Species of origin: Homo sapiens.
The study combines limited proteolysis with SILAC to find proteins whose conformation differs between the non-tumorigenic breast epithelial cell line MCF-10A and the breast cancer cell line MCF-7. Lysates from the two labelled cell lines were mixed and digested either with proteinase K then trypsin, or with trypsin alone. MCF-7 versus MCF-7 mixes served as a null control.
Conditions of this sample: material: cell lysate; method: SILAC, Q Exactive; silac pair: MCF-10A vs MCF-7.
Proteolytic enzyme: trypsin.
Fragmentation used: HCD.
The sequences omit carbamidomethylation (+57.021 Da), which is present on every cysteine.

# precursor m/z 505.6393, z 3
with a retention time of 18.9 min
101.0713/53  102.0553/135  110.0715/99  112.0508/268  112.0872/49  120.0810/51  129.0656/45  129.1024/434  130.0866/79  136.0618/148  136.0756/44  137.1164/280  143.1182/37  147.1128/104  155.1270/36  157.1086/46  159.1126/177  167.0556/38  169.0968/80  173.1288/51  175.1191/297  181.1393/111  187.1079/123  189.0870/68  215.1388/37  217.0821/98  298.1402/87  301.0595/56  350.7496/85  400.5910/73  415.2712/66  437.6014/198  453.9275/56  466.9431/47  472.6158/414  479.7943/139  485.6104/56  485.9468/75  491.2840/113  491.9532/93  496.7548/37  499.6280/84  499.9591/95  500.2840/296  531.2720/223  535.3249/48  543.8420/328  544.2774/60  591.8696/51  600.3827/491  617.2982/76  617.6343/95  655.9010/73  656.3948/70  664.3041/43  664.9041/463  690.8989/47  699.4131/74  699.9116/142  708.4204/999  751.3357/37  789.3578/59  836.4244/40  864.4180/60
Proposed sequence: VSELKEELKKRR
How sure: near certain
Lower-ranked matches: n/a
Calculated mass: 1513.8940 Da
Share of listed intensity explained: 56%
Protein match: Heterogeneous nuclear ribonucleoprotein U (HNRNPU, Q00839)
Position in protein: 13-24
Protein's organism: Homo sapiens
Neutral mass: 1513.896 Da
Annotated peaks: 102.0553 is imm E | 112.0872 is imm R-NH3 | 157.1086 is y1-H2O | 159.1126 is a2 | 169.0968 is b2-H2O | 175.1191 is y1 | 187.1079 is b2 | 189.0870 is internal SE-CO | 217.0821 is internal SE | 298.1402 is b3-H2O | 350.7496 is y5^2 | 400.5910 is y9^3 | 415.2712 is y6^2 | 472.6158 is y11^3 | 479.7943 is y7^2 | 499.9591 is precursor-NH3^3 | 535.3249 is y8-NH3^2 | 543.8420 is y8^2 | 591.8696 is y9-NH3^2 | 600.3827 is y9^2 | 655.9010 is y10-H2O^2 | 656.3948 is y10-NH3^2 | 664.9041 is y10^2 | 699.4131 is y11-H2O^2 | 699.9116 is y11-NH3^2 | 708.4204 is y11^2